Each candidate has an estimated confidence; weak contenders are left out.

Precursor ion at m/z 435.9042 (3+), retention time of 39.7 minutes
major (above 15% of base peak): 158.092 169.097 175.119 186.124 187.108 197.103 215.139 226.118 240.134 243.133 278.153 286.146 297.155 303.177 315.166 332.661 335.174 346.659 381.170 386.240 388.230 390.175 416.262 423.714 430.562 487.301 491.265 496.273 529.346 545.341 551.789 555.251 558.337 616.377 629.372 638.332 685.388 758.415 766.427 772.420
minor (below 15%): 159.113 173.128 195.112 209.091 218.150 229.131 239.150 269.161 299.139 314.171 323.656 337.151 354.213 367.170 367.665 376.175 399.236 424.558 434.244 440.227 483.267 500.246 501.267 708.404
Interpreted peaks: 278.153 [y(2)+], 335.174 [y(3)+], 434.244 [y(4)+], 491.265 [y(5)+], 638.332 [y(6)+], 766.427 [y(7)+], 496.273 [y(9)++], 186.124 [b(2)+], 315.166 [b(3)+], 551.789 [y(10)-H2O++], 169.097 [b(2)-NH3+], 297.155 [b(3)-H2O+]
Possible identities:
#1 GKEPQKFGVGMK | 0.99
Modifications: none; Error: -0.2 ppm; Matched intensity: 19%; Bond coverage: 8 of 11; Source protein: Electron transfer flavoprotein-ubiquinone oxidoreductase (SPO0316, Q5LXA0); Protein positions: 204-215; Residues the ladder does not order: G1-K2, P4-Q5, M11-K12
Likely also present: IEAAVAAAR, charge 2, m/z 436.25; its peaks: 175.119 [y(1)+], 243.133 [b(2)+], 314.171 [b(3)+], 388.230 [y(4)+], 487.301 [y(5)+], 558.337 [y(6)+], 629.372 [y(7)+], 758.415 [y(8)+]

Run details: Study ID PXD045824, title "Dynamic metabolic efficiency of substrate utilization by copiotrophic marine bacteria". Species listed for the study: Alteromonas macleodii and Ruegeria pomeroyi DSS-3. For digestion, trypsin was used. Spectrometer: Orbitrap Fusion.